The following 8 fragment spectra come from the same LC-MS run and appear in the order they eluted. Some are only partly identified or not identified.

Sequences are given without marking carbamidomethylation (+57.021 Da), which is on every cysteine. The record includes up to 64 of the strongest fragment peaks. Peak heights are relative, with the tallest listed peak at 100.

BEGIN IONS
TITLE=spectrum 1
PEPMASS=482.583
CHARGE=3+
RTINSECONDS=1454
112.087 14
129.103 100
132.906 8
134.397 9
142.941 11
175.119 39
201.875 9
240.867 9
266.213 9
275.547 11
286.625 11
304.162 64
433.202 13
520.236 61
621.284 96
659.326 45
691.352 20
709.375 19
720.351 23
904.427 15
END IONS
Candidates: {"KGAREPSVTSEER": "high, 99%"}
Matched peaks:
| m/z | ion |
|---|---|
| 621.284 | y5 |
| 304.162 | y2 |
| 520.236 | y4 |
| 659.326 | y12^2 |
| 175.119 | y1 |
| 720.351 | y6 |
| 904.427 | y8 |
| 112.087 | immonium R-NH3 |
| 433.202 | y3 |

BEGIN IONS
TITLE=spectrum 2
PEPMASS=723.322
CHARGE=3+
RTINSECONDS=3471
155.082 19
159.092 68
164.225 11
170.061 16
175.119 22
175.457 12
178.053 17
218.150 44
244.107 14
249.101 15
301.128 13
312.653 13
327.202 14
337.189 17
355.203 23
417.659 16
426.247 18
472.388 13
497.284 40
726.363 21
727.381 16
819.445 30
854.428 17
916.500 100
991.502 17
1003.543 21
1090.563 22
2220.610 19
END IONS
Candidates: {"WGEGHTNTMYHQHYAHAK": "fairly high, 90%"}
Matched peaks:
| m/z | ion |
|---|---|
| 159.092 | immonium W |
| 218.150 | y2 |
| 355.203 | y3 |
| 726.363 | y6 |
| 426.247 | y4 |
| 854.428 | y7 |
| 991.502 | y8 |
| 244.107 | b2 |

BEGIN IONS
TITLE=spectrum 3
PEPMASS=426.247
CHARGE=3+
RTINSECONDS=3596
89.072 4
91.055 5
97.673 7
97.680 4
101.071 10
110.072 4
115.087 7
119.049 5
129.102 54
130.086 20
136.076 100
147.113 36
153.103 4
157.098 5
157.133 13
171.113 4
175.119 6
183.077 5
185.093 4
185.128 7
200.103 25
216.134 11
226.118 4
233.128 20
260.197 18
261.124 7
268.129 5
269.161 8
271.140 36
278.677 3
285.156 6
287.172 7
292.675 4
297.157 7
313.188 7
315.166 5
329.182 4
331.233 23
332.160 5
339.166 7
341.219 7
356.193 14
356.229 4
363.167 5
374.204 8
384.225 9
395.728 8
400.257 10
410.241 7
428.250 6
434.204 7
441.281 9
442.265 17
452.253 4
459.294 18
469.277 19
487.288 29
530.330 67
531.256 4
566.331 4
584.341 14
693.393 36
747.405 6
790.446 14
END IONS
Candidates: {"SKALSPYAQALK": "high, 99%"}
Matched peaks:
| m/z | ion |
|---|---|
| 136.076 | immonium Y |
| 530.330 | y5 |
| 129.102 | y1-H2O |
| 693.393 | y6 |
| 147.113 | y1 |
| 271.140 | int(AQA) |
| 487.288 | b5 |
| 200.103 | int(AQ) |
| 331.233 | y3 |
| 233.128 | int(PY-CO) |
| 130.086 | y1-NH3 |
| 469.277 | b5-H2O |
| 459.294 | y4 |
| 260.197 | y2 |
| 442.265 | y4-NH3 |
| 584.341 | b6 |
| 790.446 | y7 |
| 157.133 | int(AL-CO) |
| 216.134 | b2 |
| 400.257 | b4 |
| 101.071 | immonium Q |
| 384.225 | int(AQAL) |
| 441.281 | y4-H2O |
| 269.161 | b3-H2O |
| 374.204 | b7^2 |
| 395.728 | y7^2 |
| 313.188 | int(QAL) |
| 185.128 | int(AL) |
| 261.124 | int(PY) |
| 434.204 | int(YAQA) |
| 287.172 | b3 |
| 747.405 | b7 |
| 363.167 | int(YAQ) |
| 332.160 | int(PYA) |
| 157.098 | int(SP-CO) |
| 292.675 | b6^2 |
| 566.331 | b6-H2O |
| 531.256 | int(PYAQA) |
| 185.093 | int(SP) |

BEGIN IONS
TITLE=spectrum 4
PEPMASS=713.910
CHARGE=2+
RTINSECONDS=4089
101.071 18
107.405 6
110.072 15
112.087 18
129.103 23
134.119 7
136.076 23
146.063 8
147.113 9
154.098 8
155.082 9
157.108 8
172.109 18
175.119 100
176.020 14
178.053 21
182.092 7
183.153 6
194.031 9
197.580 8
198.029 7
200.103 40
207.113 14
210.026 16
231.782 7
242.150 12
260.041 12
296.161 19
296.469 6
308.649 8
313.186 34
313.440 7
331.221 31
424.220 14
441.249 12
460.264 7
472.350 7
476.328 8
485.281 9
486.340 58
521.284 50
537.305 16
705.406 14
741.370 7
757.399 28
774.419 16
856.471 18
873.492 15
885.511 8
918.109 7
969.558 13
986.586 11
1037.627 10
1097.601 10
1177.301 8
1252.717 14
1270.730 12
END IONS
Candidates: {"QALQLVSVQERR": "high, 99%"}
Matched peaks:
| m/z | ion |
|---|---|
| 175.119 | y1 |
| 200.103 | b2 |
| 313.186 | b3 |
| 331.221 | y2 |
| 757.399 | y6-NH3 |
| 296.161 | b3-NH3 |
| 172.109 | a2 |
| 856.471 | y7-NH3 |
| 112.087 | immonium R-NH3 |
| 101.071 | a1 |
| 537.305 | b5-NH3 |
| 774.419 | y6 |
| 873.492 | y7 |
| 424.220 | b4-NH3 |
| 1252.717 | b11 |
| 705.406 | precursor-NH3^2 |
| 969.558 | y8-NH3 |
| 441.249 | b4 |
| 242.150 | int(LQ) |
| 986.586 | y8 |
| 1097.601 | y9-NH3 |
| 485.281 | y8-NH3^2 |
| 157.108 | y1-H2O |
| 460.264 | y3 |
| 182.092 | b2-H2O |

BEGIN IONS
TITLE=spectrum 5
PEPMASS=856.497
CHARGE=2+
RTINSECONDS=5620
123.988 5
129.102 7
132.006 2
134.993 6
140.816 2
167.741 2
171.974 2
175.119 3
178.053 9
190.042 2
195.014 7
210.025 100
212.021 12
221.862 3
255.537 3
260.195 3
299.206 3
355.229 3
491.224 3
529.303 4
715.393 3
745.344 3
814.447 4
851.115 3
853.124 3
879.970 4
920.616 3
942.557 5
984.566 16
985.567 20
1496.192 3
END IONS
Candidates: {"AKVADATLKVWPLGSR": "fairly high, 90%"}
Matched peaks:
| m/z | ion |
|---|---|
| 942.557 | y8 |
| 529.303 | y5 |
| 814.447 | y7 |
| 175.119 | y1 |
| 299.206 | b3 |
| 715.393 | y6 |

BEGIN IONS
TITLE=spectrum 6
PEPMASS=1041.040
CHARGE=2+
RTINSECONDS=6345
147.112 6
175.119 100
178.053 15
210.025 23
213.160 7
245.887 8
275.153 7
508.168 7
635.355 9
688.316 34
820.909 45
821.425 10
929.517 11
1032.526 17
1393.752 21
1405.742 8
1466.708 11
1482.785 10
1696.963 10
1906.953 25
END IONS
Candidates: {"VLLDHGLVAGFRDFHNDR": "fairly high, 90%"}
Matched peaks:
| m/z | ion |
|---|---|
| 175.119 | y1 |
| 820.909 | y14^2 |
| 688.316 | y5 |
| 1906.953 | b17 |
| 1393.752 | b13 |
| 1032.526 | precursor-NH3^2 |
| 635.355 | b6 |
| 213.160 | b2 |

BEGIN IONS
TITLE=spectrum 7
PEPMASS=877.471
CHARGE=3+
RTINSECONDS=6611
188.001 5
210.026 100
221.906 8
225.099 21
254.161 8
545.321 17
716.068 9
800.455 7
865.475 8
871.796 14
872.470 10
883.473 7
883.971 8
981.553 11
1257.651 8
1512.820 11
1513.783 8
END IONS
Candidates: {"HSGVATVGRPRPPSSYPPIEALWR": "low, 60%", "something else": "low, 40%"}
Matched peaks:
| m/z | ion |
|---|---|
| 225.099 | b2 |
| 545.321 | y4 |
| 871.796 | precursor-NH3^3 |
| 981.553 | y8 |
| 883.971 | y15^2 isotope |
| 883.473 | y15^2 |

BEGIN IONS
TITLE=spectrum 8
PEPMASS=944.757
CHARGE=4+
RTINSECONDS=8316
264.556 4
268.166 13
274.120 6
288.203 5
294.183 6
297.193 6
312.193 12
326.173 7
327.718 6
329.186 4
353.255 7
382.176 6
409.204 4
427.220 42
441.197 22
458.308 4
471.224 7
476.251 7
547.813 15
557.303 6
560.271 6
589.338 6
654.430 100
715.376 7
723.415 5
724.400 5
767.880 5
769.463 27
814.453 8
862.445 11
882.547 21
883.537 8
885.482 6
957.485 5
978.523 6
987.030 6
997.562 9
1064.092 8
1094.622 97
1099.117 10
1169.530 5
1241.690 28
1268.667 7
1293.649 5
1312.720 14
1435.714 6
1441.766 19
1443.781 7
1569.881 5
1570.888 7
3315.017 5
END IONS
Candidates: {"GLPLTDPAKTGANTNGAAAVSWLKEAFPDIDPVAVLR": "fairly high, 90%"}
Matched peaks:
| m/z | ion |
|---|---|
| 654.430 | y6 |
| 1094.622 | y10 |
| 427.220 | int(PLTD) |
| 1241.690 | y11 |
| 769.463 | y7 |
| 441.197 | int(PDID) |
| 882.547 | y8 |
| 1441.766 | y13 |
| 547.813 | y10^2 |
| 1312.720 | y12 |
| 268.166 | b3 |
| 312.193 | int(PLT) |
| 1099.117 | y20^2 |
| 997.562 | y9 |
| 476.251 | int(KEAF) |
| 326.173 | int(PDI) |
| 1570.888 | y14 isotope |
| 327.718 | y6^2 |
| 274.120 | int(SW) |
| 978.523 | y17^2 |
| 297.193 | int(PAK) |
| 885.482 | y25^3 |
| 294.183 | int(PLT-H2O) |
| 288.203 | y2 |
| 1569.881 | y14 |
| 458.308 | y4 |

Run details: The study's record names Leishmania tarentolae and Trypanosoma cruzi cruzi. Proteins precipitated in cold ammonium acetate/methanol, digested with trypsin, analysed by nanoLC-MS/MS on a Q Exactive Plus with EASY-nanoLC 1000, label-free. Peptides were produced with trypsin as the protease. MS/MS fragmentation: HCD.